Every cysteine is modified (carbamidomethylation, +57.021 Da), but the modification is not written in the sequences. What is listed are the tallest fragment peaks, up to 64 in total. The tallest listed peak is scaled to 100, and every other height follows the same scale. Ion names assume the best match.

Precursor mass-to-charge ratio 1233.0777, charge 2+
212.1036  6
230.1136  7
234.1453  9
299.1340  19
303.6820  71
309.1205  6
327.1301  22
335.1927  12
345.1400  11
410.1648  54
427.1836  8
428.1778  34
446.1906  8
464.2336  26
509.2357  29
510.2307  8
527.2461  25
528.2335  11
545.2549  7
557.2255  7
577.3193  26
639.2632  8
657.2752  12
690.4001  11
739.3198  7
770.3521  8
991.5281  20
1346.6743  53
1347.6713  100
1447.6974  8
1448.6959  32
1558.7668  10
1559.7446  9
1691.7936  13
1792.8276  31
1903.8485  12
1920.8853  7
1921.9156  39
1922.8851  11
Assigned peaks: int(QT-H2O) at 212.1036; int(QT) at 230.1136; y2+ at 234.1453; b3-H2O+ at 327.1301; y3+ at 335.1927; b3+ at 345.1400; int(PEEA) at 427.1836; b4-H2O+ at 428.1778; b4+ at 446.1906; y4+ at 464.2336; b5-H2O+ at 527.2461; b5-NH3+ at 528.2335; b5+ at 545.2549; y5+ at 577.3193; b6-NH3+ at 657.2752; y6+ at 690.4001; y9+ at 991.5281; y12+ at 1346.6743; y13+ at 1447.6974; y14-NH3+ at 1558.7668; y17-NH3+ at 1903.8485; y17+ at 1920.8853
Top candidate: ESQTVETDQTPEEATEIIETSK, 0.99
Mods: none
Formula: C101H165N25O46
Calculated monoisotopic mass: 2464.1341 Da
Mass error: +2.8 ppm
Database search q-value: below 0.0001
Species: Streptococcus mutans
Observed mass: 2464.141 Da
Stretches of unproven order: E1-Q3, E6-Q9, P11-E13, A14-E16, S21-K22

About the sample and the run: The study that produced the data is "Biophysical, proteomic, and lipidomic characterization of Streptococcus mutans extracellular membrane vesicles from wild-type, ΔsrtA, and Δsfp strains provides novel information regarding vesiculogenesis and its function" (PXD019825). The biological source of the sample is Streptococcus mutans serotype C. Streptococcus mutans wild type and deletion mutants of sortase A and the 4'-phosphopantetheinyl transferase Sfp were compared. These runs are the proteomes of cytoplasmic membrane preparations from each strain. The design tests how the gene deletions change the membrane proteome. Sample details: material: cytoplasmic membrane; medium: Terleckyj defined medium; genotype: wild type. Cleavage enzyme: trypsin. The instrument was Q Exactive HF.